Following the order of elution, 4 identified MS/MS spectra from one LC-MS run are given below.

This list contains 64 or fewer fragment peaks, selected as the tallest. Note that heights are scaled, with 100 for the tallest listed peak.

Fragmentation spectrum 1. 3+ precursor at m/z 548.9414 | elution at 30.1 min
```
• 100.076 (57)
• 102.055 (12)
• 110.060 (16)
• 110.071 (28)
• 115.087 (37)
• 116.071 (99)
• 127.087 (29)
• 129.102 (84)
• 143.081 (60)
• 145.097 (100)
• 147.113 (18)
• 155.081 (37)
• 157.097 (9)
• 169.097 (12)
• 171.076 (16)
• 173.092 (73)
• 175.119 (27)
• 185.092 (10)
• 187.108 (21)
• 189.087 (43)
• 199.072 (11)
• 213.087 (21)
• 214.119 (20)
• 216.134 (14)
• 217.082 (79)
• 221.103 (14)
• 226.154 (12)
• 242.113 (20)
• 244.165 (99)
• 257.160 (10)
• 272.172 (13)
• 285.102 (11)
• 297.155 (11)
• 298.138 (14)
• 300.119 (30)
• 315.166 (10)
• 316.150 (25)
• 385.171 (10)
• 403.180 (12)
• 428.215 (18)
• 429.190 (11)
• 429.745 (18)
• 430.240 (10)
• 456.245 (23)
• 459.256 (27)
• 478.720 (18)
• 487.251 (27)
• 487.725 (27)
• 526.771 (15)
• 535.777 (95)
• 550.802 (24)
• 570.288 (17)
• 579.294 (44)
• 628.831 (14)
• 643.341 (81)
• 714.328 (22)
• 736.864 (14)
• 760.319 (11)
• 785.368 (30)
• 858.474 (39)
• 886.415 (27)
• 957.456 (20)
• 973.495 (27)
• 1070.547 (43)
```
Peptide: ATSEVSPN[+0.9840]SKPSPNTK (confidence 99%)
Molecular formula: C68H113N19O28; Share of listed intensity explained: 64%; Bond coverage: 9 of 15; Protein match: Parathyroid hormone-related protein (PTHLH, P12272); Neutral mass: 1643.802 Da
Matched peaks: 102.06 = imm E; 116.07 = y2-NH3²⁺; 129.10 = y1-H2O; 145.10 = a2; 147.11 = y1; 155.08 = b2-H2O; 157.10 = internal SP-CO; 169.10 = internal VS-H2O; 171.08 = internal TS-H2O; 173.09 = b2; 185.09 = internal SP; 187.11 = internal VS; 189.09 = internal TS; 199.07 = internal SE-H2O; 213.09 = internal PN[+0.9840]; 216.13 = internal SK; 217.08 = internal SE; 226.15 = internal KP; 242.11 = b3-H2O; 298.14 = internal SEV-H2O; 300.12 = internal SPN[+0.9840]; 316.15 = internal SEV; 403.18 = internal SEVS; 428.22 = internal PN[+0.9840]SK; 459.26 = y4; 487.25 = y9²⁺; 526.77 = y10-H2O²⁺; 535.78 = y10²⁺; 570.29 = y11-H2O²⁺; 579.29 = y11²⁺; 628.83 = y12²⁺; 643.34 = y6; 736.86 = y14²⁺; 858.47 = y8; 973.50 = y9; 1070.55 = y10

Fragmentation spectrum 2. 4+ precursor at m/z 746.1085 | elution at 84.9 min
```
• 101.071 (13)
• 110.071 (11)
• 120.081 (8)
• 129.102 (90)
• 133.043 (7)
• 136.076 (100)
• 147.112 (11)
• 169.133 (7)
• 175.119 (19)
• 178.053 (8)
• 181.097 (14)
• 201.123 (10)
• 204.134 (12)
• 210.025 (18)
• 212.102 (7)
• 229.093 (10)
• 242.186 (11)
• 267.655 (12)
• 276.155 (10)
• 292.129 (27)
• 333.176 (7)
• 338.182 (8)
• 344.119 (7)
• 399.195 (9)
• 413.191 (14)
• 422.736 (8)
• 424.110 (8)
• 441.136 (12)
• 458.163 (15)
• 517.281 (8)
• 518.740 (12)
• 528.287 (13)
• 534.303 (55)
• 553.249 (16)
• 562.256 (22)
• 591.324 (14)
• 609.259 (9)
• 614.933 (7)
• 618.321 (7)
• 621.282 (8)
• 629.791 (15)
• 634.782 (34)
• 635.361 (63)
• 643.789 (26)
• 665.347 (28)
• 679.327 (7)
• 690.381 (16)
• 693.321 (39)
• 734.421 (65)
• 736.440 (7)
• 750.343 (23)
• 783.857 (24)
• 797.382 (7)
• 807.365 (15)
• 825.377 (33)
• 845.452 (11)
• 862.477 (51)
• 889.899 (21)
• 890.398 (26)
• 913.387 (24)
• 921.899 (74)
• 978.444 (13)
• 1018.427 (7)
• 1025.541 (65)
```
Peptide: RQATAHC[+57.0215]PNSYVNNNDIYQVTPVYR at M+1 (confidence 90%)
Molecular formula: C128H194N40O41S; Share of listed intensity explained: 68%; Bond coverage: 16 of 24; Protein match: Tubulointerstitial nephritis antigen-like (TINAGL1, Q9GZM7); Neutral mass: 2980.405 Da (M+1 peak)
Matched peaks: 101.07 = imm Q; 110.07 = imm H; 133.04 = imm C(cam); 136.08 = imm Y; 175.12 = y1; 201.12 = internal VT; 212.10 = internal PN; 229.09 = internal NN; 267.66 = y4²⁺; 292.13 = internal YQ; 333.18 = b6²⁺; 338.18 = y2; 344.12 = internal NND; 413.19 = b7²⁺; 422.74 = y7-H2O²⁺; 458.16 = internal NNND; 517.28 = y4-NH3; 518.74 = b9²⁺; 528.29 = b5; 534.30 = y4; 553.25 = b10-H2O²⁺; 562.26 = b10²⁺; 614.93 = b16³⁺; 618.32 = y5-NH3; 634.78 = b11-H2O²⁺; 643.79 = b11²⁺; 665.35 = b6; 693.32 = b12²⁺; 734.42 = y6; 750.34 = b13²⁺; 797.38 = a7; 807.37 = b14²⁺; 825.38 = b7; 845.45 = y7-NH3; 862.48 = y7; 913.39 = b16-NH3²⁺; 921.90 = b16²⁺; 978.44 = b17²⁺; 1025.54 = y8

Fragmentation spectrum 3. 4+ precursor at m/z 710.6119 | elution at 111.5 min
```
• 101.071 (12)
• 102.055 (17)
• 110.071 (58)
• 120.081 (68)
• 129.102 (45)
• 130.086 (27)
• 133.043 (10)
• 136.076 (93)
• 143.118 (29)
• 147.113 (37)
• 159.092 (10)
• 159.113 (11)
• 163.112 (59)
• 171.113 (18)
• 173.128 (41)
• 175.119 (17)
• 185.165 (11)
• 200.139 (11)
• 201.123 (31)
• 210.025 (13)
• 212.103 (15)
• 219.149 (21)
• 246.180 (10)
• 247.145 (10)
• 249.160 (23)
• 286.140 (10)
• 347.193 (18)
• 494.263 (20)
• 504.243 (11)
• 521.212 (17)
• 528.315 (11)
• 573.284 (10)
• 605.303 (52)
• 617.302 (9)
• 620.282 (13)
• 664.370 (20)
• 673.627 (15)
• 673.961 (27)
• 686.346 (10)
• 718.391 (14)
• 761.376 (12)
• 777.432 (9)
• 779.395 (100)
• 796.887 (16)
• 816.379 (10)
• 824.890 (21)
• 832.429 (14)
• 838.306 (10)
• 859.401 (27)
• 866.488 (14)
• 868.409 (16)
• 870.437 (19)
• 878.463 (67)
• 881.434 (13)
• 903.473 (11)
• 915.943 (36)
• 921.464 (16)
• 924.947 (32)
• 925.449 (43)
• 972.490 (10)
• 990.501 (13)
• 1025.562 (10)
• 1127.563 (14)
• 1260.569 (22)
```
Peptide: RVFSDINASHKDYDLSIVN[+0.9840]GLFAEK (confidence 99%)
Molecular formula: C127H195N33O41; Share of listed intensity explained: 68%; Bond coverage: 15 of 24; Protein match: Serpin B7 (SERPINB7, O75635); Neutral mass: 2838.418 Da
Matched peaks: 102.06 = imm E; 110.07 = imm H; 120.08 = b2-NH3²⁺; 129.10 = y1-H2O; 130.09 = y1-NH3; 136.08 = imm Y; 143.12 = internal GL-CO; 147.11 = y1; 171.11 = internal GL; 173.13 = internal LS-CO; 201.12 = internal LS; 219.15 = internal VF-CO; 247.15 = internal VF; 286.14 = internal N[+0.9840]GL; 347.19 = y3; 494.26 = y4; 605.30 = b5; 664.37 = y6; 718.39 = b6; 761.38 = y7-H2O; 779.40 = y7; 816.38 = b14-NH3²⁺; 824.89 = b14²⁺; 832.43 = b7; 878.46 = y8; 881.43 = b15²⁺; 903.47 = b8; 915.94 = b16-H2O²⁺; 924.95 = b16²⁺; 925.45 = b16²⁺ M+1; 972.49 = b9-H2O; 990.50 = b9; 1127.56 = b10

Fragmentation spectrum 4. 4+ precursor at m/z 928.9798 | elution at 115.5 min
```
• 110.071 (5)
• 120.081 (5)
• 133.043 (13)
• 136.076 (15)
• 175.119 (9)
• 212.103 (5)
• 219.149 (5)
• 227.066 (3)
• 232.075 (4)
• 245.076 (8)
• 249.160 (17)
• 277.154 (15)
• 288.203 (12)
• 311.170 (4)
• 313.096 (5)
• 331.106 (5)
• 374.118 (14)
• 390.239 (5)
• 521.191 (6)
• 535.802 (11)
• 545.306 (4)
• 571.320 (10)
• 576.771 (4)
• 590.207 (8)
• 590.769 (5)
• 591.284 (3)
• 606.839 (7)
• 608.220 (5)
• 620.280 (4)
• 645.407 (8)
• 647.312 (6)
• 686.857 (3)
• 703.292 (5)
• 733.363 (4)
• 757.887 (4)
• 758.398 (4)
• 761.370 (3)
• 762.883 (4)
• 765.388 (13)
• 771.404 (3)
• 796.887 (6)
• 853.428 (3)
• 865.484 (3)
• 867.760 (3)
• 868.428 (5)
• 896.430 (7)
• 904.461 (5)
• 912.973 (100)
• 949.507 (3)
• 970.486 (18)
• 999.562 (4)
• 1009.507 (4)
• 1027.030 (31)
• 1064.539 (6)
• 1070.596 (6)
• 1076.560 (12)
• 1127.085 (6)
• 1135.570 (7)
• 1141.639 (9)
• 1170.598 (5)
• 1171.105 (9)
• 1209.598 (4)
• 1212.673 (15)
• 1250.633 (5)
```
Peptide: LYLVRPEQAAAC[+57.0215]STVLDPNVLVTC[+57.0215]NRPEQEIR at M+1 (confidence 90%)
Molecular formula: C159H263N47O51S2; Share of listed intensity explained: 67%; Bond coverage: 18 of 31; Protein match: Ephrin-B1 (EFNB1, P98172); Neutral mass: 3711.890 Da (M+1 peak)
Matched peaks: 133.04 = imm C(cam); 136.08 = imm Y; 175.12 = y1; 212.10 = internal PN; 232.08 = internal AC[+57.0215]; 249.16 = a2; 277.15 = b2; 288.20 = y2; 311.17 = internal PNV; 390.24 = b3; 535.80 = b9²⁺; 545.31 = y4; 571.32 = b10²⁺; 606.84 = b11²⁺; 645.41 = b5; 686.86 = b12²⁺; 757.89 = y12²⁺; 771.40 = y6; 904.46 = y15-NH3²⁺; 912.97 = y15²⁺; 970.49 = y16²⁺; 999.56 = b8; 1027.03 = y17²⁺; 1070.60 = b9; 1076.56 = y18²⁺; 1127.09 = y19²⁺; 1141.64 = b10; 1170.60 = y20²⁺; 1171.11 = y20²⁺ M+1; 1212.67 = b11

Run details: Taxon: Homo sapiens. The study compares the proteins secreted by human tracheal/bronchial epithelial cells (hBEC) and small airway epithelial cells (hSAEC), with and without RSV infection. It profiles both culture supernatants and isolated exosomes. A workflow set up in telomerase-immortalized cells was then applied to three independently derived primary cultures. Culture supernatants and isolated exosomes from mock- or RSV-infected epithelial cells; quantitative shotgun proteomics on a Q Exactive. Proteins were digested with trypsin. Fragmented by HCD.